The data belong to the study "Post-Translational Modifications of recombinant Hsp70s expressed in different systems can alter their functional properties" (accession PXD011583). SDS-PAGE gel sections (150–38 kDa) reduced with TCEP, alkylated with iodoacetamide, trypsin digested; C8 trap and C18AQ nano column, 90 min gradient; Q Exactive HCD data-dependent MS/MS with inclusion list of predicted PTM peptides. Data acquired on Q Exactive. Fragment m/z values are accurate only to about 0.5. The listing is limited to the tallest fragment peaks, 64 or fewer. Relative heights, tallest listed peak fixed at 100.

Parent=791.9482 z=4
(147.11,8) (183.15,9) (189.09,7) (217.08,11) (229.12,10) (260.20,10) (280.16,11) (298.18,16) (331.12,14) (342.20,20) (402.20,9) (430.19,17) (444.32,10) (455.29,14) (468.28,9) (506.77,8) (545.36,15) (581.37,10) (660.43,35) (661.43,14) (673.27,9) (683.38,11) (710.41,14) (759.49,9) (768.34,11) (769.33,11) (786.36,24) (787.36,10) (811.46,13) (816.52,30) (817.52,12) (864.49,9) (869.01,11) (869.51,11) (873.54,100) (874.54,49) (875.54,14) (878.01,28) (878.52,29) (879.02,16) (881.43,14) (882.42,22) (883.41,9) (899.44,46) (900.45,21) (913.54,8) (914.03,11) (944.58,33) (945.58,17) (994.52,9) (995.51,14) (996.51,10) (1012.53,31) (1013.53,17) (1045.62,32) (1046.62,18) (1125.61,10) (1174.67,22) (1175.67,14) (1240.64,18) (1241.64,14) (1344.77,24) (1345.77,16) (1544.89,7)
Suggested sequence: none found